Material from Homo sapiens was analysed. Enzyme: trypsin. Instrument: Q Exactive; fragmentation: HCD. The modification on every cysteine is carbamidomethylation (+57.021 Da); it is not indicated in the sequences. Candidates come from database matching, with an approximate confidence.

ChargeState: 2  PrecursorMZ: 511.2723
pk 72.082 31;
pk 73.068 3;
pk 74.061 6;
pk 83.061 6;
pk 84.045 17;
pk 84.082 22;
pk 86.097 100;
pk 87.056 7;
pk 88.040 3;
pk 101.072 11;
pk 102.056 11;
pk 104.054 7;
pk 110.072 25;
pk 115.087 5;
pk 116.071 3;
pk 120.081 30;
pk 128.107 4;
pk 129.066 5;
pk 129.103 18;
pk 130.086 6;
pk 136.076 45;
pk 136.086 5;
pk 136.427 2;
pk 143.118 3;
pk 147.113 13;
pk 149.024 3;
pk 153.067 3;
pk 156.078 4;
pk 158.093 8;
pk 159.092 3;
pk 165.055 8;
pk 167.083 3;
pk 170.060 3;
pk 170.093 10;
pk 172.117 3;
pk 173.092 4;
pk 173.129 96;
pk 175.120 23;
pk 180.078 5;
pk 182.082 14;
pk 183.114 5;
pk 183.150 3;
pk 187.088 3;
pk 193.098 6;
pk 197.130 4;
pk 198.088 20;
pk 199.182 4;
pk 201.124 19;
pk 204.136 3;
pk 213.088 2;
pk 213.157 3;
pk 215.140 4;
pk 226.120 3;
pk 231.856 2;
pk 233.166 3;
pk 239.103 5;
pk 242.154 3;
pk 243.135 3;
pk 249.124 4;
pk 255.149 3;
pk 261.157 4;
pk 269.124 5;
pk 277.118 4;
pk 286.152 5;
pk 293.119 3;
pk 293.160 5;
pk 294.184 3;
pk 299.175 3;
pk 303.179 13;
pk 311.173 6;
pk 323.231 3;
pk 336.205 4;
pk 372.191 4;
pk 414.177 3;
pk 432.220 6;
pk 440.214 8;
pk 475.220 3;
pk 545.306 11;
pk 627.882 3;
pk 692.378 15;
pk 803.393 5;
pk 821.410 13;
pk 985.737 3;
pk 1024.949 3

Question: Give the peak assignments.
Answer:
ion	m/z
y(1) +R	175.120
y(2) +Q	303.179
y(3) +E	432.220
y(4) +L	545.306
y(5) +F	692.378
y(6) +E	821.410
b(2) +SI	201.124
y(1)-NH3	158.093
y(2)-NH3	286.152
b(2)-H2O	183.114
a(2)	173.129
int. IE-CO	215.140
int. IE	243.135
int. EF-CO	249.124
int. EF	277.118
imm E-H2O	84.045
imm L/I	86.097
imm Q	101.072
imm E	102.056
imm F	120.081

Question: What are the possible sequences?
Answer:
- SIEFLEQR (prob. 99%)

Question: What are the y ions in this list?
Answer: y1, y2, y3, y4, y5 and y6.

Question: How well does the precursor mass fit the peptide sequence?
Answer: The m/z should be 511.2693 in theory, so the error is +5.9 ppm.

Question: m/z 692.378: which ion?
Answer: The signal at m/z 692.378 is annotated y(5): the last 5 residues (FLEQR), charge 1+.

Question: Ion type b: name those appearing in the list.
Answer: b2.